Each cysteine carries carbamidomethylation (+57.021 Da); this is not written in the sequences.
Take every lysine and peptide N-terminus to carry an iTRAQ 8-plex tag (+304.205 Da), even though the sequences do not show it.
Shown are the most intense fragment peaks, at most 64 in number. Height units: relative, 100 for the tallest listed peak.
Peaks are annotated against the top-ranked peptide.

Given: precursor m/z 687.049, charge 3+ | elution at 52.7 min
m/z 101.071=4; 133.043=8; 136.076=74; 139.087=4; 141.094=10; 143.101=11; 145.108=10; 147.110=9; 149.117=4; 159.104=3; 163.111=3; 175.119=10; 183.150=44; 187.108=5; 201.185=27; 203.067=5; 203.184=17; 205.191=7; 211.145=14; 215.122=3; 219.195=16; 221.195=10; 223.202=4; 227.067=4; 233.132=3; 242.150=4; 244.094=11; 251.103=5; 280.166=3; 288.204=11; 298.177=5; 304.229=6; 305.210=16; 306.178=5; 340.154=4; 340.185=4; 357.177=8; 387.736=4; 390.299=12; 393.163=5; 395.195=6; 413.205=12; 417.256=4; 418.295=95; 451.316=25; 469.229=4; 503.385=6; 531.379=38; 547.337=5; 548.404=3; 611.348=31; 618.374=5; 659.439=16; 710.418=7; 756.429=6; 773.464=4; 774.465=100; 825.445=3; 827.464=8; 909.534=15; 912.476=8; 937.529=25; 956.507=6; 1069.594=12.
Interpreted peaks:
- 774.47: b4
- 418.30: b1
- 136.08: Imm-Y
- 183.15: internal PI-CO
- 531.38: b2
- 611.35: y2
- 451.32: y1
- 937.53: b5
- 659.44: b3
- 305.21: tag ion
- 909.53: a5
- 211.15: internal PI
- 390.30: a1
- 413.21: internal PISD
- 244.09: internal QD
- 357.18: internal LQD
- 912.48: y5
- 133.04: Imm-C(cam)
- 710.42: y3
- 503.39: a2
- 298.18: internal PIS
- 203.07: internal SD
- 306.18: y2 2+
- 242.15: internal LQ
- 101.07: Imm-Q
- 280.17: internal PIS-H2O
- 825.45: y4
Proposed peptides:
  LLQDYPISDVCK: very high, 99%
Explained intensity: 69%
Backbone bonds with an ion: 10 of 11
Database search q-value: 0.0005
Source protein: TBC1 domain family, member 13 (Tbc1d13, A0ABK0LAM5)
Location: 438-449
Neutral mass: 2058.125 Da
Likely co-fragmented peptide: LEAPLEELR (2+), giving y1 175.12, y2 288.20, b2 547.34, b3 618.37, y6 756.43, y7 827.46, y8 956.51

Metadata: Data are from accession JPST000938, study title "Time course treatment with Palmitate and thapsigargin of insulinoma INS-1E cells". Organism of origin: Rattus rattus. Enzyme: trypsin. Spectra were acquired by HCD fragmentation; the instrument was LTQ Orbitrap Velos.